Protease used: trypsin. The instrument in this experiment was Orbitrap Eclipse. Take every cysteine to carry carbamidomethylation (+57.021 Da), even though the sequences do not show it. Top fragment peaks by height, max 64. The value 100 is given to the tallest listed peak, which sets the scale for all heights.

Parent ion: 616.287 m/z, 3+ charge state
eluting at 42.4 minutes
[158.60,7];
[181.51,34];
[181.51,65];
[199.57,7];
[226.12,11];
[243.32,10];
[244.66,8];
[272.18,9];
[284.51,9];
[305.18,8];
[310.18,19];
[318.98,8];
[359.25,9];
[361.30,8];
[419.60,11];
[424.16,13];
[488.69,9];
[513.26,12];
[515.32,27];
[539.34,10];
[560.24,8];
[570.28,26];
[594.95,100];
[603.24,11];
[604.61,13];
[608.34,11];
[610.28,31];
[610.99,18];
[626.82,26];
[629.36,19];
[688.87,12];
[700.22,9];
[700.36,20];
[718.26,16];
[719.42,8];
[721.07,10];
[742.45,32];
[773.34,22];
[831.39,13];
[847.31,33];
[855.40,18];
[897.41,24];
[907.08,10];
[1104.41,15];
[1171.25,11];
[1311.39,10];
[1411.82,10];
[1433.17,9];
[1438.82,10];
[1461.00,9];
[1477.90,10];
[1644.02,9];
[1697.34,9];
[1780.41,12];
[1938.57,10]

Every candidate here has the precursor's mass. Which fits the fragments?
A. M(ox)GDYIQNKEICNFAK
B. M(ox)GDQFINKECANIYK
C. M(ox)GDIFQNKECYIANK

B, namely M(ox)GDQFINKECANIYK. How many b and y ions match? 0 for A, 7 for B and 4 for C.

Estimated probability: 0.99
Fragment ions: 594.95 -> prec-CH4SO^3 | 610.28 -> prec-H2O^3 | 570.28 -> y9^2 | 626.82 -> y10^2 | 897.41 -> y7 | 700.36 -> y11^2 | 310.18 -> y2 | 513.26 -> y8^2 | 608.34 -> y5
Apparently also in the isolation window: DRSEDDEQELNPLSAK (3+, m/z 615.95): 305.18 -> y3 | 515.32 -> y5 | 603.24 -> b5 | 629.36 -> y6 | 718.26 -> b6 | 742.45 -> y7 | 847.31 -> b7 | 1104.41 -> b9